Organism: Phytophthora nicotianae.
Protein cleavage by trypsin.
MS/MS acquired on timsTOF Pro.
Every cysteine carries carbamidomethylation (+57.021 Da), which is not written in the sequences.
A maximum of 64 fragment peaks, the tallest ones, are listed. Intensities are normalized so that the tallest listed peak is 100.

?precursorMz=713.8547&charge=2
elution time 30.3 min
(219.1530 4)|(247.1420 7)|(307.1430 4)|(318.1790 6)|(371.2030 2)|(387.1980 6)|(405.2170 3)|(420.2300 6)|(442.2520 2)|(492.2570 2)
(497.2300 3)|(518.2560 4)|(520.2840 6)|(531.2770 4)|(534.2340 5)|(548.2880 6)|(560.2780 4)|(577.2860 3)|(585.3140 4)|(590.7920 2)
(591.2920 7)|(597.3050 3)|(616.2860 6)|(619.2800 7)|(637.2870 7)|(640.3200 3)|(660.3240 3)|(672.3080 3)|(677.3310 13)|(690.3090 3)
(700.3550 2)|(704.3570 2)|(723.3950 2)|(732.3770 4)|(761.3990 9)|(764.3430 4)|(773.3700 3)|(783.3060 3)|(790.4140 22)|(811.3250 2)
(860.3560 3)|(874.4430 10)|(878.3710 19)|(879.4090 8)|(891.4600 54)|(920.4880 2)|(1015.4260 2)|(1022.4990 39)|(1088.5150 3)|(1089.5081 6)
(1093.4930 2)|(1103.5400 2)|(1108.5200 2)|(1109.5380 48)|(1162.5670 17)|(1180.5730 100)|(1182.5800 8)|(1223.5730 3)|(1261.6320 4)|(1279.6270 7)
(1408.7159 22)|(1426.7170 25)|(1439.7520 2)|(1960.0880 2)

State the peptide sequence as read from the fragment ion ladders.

With a charge of 2+, the precursor at m/z 713.8547 amounts to 1425.695 Da as a neutral molecule.

The y series is read from the C-terminus and starts from water plus a proton (19.018):
y2 307.1430: +288.1252 = a gap, perhaps C(+57.02) + K
y3 420.2300: +113.0870 = L/I
y4 548.2880: +128.0580 = Q
y5 677.3310: +129.0430 = E
y6 790.4140: +113.0830 = L/I
y7 891.4600: +101.0460 = T
y8 1022.4990: +131.0390 = M
y9 1109.5380: +87.0390 = S
y10 1180.5730: +71.0350 = A
y11 1279.6270: +99.0540 = V
Subtract the last y ion from the whole peptide (MH+): 147.08 = F

b-ion ladder, read starting at the N-terminus, from a single proton (1.007):
b2 247.1420: +246.1347 = a gap, perhaps F + V
b3 318.1790: +71.0370 = A
b4 405.2170: +87.0380 = S

These singly charged ions give only part of the sequence: FVASMTLEQL[288.1252 Da]. Each L may be isoleucine.

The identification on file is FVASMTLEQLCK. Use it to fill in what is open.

C[+57.0215]K weighs 288.126, for the gap of 288.1252.
Whole peptide: calculated 1425.700 Da, measured 1425.695.

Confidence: 99%
Labelled peaks: 307.1430 = y2; 420.2300 = y3; 548.2880 = y4; 677.3310 = y5; 790.4140 = y6; 891.4600 = y7; 1022.4990 = y8; 1109.5380 = y9; 1180.5730 = y10; 590.7920 = y10++; 1279.6270 = y11; 640.3200 = y11++; 247.1420 = b2; 318.1790 = b3; 405.2170 = b4; 874.4430 = y7-NH3; 1162.5670 = y10-H2O; 1261.6320 = y11-H2O; 387.1980 = b4-H2O; 619.2800 = b6-H2O; 732.3770 = b7-H2O; 1103.5400 = b10-NH3; 219.1530 = a2; 1426.7170 = p